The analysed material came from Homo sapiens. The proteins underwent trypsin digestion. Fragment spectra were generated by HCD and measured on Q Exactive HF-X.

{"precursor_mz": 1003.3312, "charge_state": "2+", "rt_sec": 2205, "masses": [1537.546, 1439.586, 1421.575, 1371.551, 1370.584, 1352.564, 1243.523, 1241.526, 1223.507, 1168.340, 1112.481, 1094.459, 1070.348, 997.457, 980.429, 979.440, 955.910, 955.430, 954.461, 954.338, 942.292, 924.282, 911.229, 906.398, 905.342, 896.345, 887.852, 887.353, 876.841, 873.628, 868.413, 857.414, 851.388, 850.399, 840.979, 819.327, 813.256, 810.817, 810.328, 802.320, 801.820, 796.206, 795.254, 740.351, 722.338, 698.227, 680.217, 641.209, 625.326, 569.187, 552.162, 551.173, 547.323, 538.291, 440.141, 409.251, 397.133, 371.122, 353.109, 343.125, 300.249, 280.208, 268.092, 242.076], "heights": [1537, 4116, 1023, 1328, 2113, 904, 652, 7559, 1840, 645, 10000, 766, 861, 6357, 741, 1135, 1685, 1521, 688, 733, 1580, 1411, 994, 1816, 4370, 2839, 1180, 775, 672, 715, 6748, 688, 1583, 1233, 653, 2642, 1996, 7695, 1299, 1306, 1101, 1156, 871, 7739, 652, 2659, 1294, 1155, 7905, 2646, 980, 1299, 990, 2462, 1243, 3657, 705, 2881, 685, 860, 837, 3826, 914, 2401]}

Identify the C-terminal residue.
Arginine, symbol R.

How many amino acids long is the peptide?
16 amino acid residues.

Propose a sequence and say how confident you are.
GDS[Phospho]ES[Phospho]EEDEQDSEEVR[Label:13C(6)] [99%]

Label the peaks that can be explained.
1112.481  y9
625.326  y5
740.351  y6
1241.526  y10
868.413  y7
997.457  y8
1439.586  y12-H3PO4
280.208  y2
409.251  y3
371.122  b4-H3PO4
538.291  y4
242.076  b3-H3PO4
1223.507  y10-H2O
851.388  y7-NH3
850.399  y7-H2O
796.206  b7-H3PO4
979.440  y8-H2O
911.229  b8-H3PO4
1352.564  y11-H2O
980.429  y8-NH3
954.338  parent-H3PO4^2
722.338  y6-H2O
1168.340  b10-H3PO4

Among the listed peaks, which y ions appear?
y2, y3, y4, y5, y6, y7, y8, y9 and y10.

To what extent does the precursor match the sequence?
The calculated m/z comes out at 1003.3300, for an error of +1.2 ppm.

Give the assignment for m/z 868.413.
The peak at m/z 868.413 belongs to y7, i.e. the last 7 residues (QDSEEVR), charge 1+.